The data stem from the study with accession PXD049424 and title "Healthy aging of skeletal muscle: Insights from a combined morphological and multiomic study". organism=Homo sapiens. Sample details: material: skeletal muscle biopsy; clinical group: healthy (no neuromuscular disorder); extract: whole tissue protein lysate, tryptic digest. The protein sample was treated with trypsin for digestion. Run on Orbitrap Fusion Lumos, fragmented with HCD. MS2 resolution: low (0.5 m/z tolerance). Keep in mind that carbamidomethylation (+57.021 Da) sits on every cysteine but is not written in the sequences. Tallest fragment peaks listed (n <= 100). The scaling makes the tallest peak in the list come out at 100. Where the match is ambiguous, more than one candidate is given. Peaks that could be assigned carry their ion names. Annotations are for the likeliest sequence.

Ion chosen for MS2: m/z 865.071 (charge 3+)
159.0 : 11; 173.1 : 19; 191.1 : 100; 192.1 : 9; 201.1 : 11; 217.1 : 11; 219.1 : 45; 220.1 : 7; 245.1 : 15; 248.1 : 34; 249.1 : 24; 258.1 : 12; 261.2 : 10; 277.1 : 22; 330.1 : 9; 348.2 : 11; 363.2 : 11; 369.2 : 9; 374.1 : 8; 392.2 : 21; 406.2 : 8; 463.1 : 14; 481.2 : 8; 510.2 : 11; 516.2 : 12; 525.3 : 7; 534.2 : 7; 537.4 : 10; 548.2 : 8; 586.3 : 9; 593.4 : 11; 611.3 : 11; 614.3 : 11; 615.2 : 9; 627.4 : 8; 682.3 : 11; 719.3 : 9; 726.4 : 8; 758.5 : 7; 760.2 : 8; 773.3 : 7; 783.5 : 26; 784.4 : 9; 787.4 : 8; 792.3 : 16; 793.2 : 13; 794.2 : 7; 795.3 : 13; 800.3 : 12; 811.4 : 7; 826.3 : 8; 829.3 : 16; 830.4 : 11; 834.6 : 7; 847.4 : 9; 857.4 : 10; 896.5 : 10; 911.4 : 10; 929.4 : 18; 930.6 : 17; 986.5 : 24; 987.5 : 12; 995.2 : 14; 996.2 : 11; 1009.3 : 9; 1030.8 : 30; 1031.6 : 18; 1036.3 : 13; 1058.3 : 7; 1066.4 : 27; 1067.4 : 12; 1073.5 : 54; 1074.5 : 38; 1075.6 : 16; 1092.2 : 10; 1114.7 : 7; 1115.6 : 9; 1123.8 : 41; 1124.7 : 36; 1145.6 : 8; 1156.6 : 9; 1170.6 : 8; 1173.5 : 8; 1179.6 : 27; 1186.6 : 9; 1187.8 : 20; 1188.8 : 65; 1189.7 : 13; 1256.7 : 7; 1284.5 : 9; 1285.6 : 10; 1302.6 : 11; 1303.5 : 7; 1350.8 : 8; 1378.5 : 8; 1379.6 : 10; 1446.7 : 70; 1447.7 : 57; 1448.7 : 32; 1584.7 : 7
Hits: unassigned
Measured neutral mass: 2592.191 Da